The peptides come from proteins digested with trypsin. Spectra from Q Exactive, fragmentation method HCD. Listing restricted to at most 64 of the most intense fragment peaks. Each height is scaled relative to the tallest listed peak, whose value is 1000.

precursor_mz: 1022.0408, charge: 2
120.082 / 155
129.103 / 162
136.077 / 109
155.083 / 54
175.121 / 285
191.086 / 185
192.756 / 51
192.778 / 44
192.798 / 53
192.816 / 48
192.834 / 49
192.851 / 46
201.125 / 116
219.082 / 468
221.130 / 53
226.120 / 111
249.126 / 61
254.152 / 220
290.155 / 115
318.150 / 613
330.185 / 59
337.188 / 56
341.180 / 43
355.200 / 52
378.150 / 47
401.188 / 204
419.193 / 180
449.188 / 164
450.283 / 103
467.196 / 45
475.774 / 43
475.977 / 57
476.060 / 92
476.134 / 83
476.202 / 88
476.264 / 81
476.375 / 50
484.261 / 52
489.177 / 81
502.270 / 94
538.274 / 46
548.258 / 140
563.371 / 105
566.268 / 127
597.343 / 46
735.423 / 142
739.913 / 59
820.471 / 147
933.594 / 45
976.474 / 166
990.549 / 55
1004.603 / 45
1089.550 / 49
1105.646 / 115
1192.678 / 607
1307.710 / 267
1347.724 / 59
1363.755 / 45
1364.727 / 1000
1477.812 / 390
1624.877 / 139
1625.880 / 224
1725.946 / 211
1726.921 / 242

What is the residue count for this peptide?
18 residues.

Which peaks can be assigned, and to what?
* 120.082 = F immonium
* 155.083 = b2-CH4SO
* 175.121 = y1
* 191.086 = a2
* 201.125 = internal VT
* 219.082 = b2
* 221.130 = internal TF-CO
* 249.126 = internal TF
* 254.152 = b3-CH4SO
* 290.155 = a3
* 318.150 = b3
* 355.200 = b4-CH4SO
* 401.188 = b4-H2O
* 450.283 = y3
* 502.270 = b5-CH4SO
* 538.274 = a5
* 548.258 = b5-H2O
* 563.371 = y4
* 566.268 = b5
* 820.471 = y6
* 1004.603 = y8
* 1105.646 = y9
* 1192.678 = y10
* 1307.710 = y11
* 1364.727 = y12
* 1477.812 = y13
* 1624.877 = y14
* 1625.880 = y14 13C
* 1725.946 = y15

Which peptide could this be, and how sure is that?
M[Oxidation]AVTFIGN[Deamidated]STAIQELFKR
Reliability: 99%